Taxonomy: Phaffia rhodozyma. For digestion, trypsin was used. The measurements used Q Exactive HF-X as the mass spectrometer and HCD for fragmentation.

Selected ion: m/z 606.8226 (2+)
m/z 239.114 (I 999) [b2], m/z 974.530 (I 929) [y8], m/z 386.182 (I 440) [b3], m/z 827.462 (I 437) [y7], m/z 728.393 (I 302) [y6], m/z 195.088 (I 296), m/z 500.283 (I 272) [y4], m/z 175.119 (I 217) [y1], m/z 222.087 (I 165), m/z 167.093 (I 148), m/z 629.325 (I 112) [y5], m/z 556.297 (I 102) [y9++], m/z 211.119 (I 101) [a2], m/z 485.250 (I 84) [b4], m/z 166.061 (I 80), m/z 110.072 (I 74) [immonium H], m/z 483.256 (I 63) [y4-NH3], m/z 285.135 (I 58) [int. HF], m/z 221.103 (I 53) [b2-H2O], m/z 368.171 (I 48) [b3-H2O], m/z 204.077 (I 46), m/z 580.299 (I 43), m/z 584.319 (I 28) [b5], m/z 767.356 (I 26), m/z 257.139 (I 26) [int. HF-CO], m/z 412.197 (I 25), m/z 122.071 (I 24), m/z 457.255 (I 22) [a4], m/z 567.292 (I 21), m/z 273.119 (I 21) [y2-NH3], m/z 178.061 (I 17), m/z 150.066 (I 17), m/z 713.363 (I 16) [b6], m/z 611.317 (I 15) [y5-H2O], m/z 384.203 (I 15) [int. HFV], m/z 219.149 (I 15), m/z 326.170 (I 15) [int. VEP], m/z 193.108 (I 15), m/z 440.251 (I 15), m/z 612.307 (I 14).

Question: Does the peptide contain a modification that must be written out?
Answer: No, none to report.

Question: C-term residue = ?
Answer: Residue: arginine (R).

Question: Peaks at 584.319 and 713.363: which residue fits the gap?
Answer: The gap comes to 129.044. The residue that fits is glutamate (E), residue mass 129.043.

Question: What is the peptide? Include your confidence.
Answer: THFVVEPIDR
P(correct): 0.99

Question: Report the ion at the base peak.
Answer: The signal at m/z 239.114 corresponds to b2, namely the first 2 residues (TH), charge 1+.

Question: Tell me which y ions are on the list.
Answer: y1, y4, y5, y6, y7, y8 and y9.

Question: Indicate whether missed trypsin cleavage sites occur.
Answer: No missed cleavages.

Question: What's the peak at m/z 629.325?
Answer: Assignment for m/z 629.325: y5, i.e. the last 5 residues (EPIDR), charge 1+.